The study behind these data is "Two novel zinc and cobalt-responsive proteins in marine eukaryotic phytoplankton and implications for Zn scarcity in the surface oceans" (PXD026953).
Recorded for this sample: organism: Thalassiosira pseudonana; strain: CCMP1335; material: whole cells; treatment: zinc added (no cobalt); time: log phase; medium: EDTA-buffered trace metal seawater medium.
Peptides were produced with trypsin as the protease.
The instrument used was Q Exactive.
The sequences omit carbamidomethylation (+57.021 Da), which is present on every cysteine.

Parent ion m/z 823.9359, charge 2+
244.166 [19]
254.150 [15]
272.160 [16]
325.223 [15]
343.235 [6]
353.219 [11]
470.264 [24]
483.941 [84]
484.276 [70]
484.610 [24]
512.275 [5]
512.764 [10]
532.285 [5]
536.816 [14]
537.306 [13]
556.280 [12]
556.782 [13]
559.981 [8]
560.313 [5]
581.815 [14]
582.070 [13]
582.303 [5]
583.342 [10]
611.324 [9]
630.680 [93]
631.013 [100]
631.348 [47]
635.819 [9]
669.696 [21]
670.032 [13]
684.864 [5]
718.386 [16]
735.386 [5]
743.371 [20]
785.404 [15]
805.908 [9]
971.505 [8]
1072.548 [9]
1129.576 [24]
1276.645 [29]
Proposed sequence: LGTVFGTSVSDLPEPK
Chance of being right: 0.99
Precursor error: +0.6 ppm | Matched intensity: 24% | Backbone bonds with an ion: 9 of 15 | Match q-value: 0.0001 | Source protein: Gfo/Idh/MocA-like oxidoreductase N-terminal domain-containing protein (THAPSDRAFT_269459, B8C8L9) | Residues: 104-119 | Neutral mass: 1645.857 Da | Order not fixed by the main ion series: L1-T3, S8-V9, S10-D11, P13-E14, P15-K16
Ions assigned:
y2	244.166
y4	470.264
y5	583.342
y7	785.404
y9	971.505
y10	1072.548
y11	1129.576
y12	1276.645
b3	272.160
y11-H2O^2+	556.280
y11-NH3^2+	556.782
b3-H2O	254.150
b4-H2O	353.219